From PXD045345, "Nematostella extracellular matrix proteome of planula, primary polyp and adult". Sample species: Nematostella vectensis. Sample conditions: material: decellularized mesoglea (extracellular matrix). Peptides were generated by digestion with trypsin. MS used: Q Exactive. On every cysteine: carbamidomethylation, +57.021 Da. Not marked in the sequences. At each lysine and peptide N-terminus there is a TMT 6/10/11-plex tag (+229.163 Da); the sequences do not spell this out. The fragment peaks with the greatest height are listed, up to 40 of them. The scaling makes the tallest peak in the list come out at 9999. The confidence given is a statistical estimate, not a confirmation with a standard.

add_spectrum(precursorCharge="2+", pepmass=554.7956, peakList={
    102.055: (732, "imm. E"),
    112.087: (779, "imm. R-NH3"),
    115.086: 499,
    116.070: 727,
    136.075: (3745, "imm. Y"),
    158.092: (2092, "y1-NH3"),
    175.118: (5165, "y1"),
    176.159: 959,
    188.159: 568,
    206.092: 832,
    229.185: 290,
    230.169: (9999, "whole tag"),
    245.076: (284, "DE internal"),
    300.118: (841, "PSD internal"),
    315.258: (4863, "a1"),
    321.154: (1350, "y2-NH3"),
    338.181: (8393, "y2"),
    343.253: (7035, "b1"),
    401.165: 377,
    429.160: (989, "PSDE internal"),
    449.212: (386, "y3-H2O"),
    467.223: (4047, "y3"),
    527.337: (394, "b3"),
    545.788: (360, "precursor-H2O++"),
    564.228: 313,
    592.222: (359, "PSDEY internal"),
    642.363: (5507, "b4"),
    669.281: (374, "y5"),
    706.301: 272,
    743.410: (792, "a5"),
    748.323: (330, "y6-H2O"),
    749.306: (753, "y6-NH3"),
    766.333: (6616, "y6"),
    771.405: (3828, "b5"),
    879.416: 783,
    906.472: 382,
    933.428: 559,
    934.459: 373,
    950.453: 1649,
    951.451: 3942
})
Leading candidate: LPSDEYR, probability 0.99
Modifications: only the fixed ones; Molecular formula: C46[13C]4H78N11[15N]O16; Calculated monoisotopic mass: 1107.5763 Da; Cleavages seen: 6 of 6; From protein: G-protein coupled receptors family 1 profile domain-containing protein (NEMVEDRAFT_v1g244873, A7SFC6); Residues: 490-496